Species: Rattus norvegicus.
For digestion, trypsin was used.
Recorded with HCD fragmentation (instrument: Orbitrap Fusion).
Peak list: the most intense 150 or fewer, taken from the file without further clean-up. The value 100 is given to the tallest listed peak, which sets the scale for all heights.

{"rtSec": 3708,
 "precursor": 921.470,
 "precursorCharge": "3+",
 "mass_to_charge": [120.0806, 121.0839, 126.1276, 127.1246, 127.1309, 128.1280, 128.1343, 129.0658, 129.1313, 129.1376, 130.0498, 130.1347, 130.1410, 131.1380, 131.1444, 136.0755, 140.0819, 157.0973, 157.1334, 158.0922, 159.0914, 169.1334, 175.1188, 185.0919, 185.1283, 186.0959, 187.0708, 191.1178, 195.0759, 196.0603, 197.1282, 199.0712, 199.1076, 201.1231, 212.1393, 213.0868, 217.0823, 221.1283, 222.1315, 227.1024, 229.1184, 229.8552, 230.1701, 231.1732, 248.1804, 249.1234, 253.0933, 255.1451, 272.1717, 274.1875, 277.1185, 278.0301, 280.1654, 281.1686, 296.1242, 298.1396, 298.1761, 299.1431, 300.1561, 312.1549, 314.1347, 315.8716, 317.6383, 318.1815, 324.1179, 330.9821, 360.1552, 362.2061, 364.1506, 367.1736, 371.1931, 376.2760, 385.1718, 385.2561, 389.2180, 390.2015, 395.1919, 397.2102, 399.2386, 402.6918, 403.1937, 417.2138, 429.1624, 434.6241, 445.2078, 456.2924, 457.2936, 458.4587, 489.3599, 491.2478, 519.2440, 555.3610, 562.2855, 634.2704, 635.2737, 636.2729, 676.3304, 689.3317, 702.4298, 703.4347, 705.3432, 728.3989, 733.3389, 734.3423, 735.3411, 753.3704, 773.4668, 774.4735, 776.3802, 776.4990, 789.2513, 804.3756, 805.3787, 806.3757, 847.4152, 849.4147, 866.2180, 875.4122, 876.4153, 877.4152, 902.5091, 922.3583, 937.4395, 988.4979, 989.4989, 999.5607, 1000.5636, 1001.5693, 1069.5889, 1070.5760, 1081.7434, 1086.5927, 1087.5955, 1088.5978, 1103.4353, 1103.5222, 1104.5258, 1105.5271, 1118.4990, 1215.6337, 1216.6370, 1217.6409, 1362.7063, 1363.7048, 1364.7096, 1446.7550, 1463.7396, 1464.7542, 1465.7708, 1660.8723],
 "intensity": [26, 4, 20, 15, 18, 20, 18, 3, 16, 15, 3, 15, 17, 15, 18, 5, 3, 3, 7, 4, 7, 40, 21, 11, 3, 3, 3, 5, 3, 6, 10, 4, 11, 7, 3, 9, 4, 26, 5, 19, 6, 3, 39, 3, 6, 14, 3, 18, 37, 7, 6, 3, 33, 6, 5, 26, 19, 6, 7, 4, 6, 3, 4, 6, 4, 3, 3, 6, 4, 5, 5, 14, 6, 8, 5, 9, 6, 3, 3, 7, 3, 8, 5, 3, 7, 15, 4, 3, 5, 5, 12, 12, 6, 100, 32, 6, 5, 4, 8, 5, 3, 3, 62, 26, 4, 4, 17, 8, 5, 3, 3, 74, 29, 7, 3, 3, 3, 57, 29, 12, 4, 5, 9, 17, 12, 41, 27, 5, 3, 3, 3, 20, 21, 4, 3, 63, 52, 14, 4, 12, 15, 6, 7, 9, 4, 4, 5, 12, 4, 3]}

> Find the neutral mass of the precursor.
With 1.00728 as the proton mass, (m/z − 1.00728) × 3 = 2761.388 Da.

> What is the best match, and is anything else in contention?
[TMT6plex]-C[Carbamidomethyl]EDVAALDPVTFESPEAFVALPR
Est. probability: 99%

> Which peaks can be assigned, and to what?
| m/z | ion |
|---|---|
| 634.27 | b3 |
| 804.38 | b5 |
| 1103.52 | b8 |
| 733.34 | b4 |
| 875.41 | b6 |
| 1104.53 | b8 M+1 |
| 999.56 | y9 |
| 169.13 | internal PV-CO |
| 230.17 | tag ion |
| 272.17 | y2 |
| 280.17 | internal PVT-H2O |
| 635.27 | b3 M+1 |
| 876.42 | b6 M+1 |
| 805.38 | b5 M+1 |
| 1000.56 | y9 M+1 |
| 221.13 | internal TF-CO |
| 734.34 | b4 M+1 |
| 120.08 | immonium F |
| 298.14 | internal PEA |
| 1087.60 | y10 M+1 |
| 175.12 | y1 |
| 126.13 | reporter ion |
| 1086.59 | y10 |
| 128.13 | reporter ion |
| 298.18 | internal PVT |
| 227.10 | internal PE |
| 255.15 | y2-NH3 |
| 127.13 | reporter ion |
| 128.13 | reporter ion |
| 131.14 | reporter ion |
| 773.47 | y7 |
| 988.50 | b7 |
| 130.14 | reporter ion |
| 129.13 | reporter ion |
| 131.14 | reporter ion |
| 129.14 | reporter ion |
| 127.12 | reporter ion |
| 1216.64 | y11 M+1 |
| 130.13 | reporter ion |
| 456.29 | y4 |
| 1105.53 | b8 M+2 |
| 249.12 | internal TF |
| 989.50 | b7 M+1 |
| 1215.63 | y11 |
| 519.24 | b2 |
| 555.36 | y5 |
| 877.42 | b6 M+2 |
| 185.09 | internal SP |
| 199.11 | internal PE-CO |
| 197.13 | internal PV |
| 213.09 | internal DP |
| 390.20 | b1 |
| 1363.70 | y12 M+1 |
| 385.26 | y3 |
| 774.47 | y7 M+1 |
| 702.43 | y6 |
| 1362.71 | y12 |
| 201.12 | internal VT |
| 300.16 | internal ALD |
| 445.21 | internal PEAF |
| 157.13 | internal AL-CO |
| 806.38 | b5 M+2 |
| 636.27 | b3 M+2 |
| 281.17 | internal PVT-H2O M+1 |
| 362.21 | a1 |
| 318.18 | internal AFV |
| 277.12 | internal FE |
| 1217.64 | y11 M+2 |
| 299.14 | internal PEA M+1 |
| 385.17 | internal SPEA |
| 314.13 | internal ESP |
| 229.12 | internal LD |
| 1001.57 | y9 M+2 |
| 296.12 | internal ESP-H2O |
| 491.25 | a2 |
| 1463.74 | y13 |
| 776.38 | a5 |
| 371.19 | internal AALD |
| 703.43 | y6 M+1 |
| 389.22 | internal AFVA |
| 222.13 | internal TF-CO M+1 |
| 158.09 | y1-NH3 |
| 364.15 | internal FES |
| 735.34 | b4 M+2 |
| 902.51 | y8 |
| 199.07 | internal ES-H2O |
| 217.08 | internal ES |
| 312.15 | internal DPV |
| 1088.60 | y10 M+2 |
| 121.08 | immonium F M+1 |
| 457.29 | y4 M+1 |
| 1364.71 | y12 M+2 |
| 705.34 | a4 |
| 186.10 | internal SP M+1 |
| 185.13 | internal AL |
| 847.42 | a6 |
| 397.21 | internal ALDP |
| 231.17 | tag ion M+1 |
| 157.10 | internal SP-CO |

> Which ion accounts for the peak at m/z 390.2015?
m/z 390.2015 is due to b1, that is, the first residue (C), charge 1+.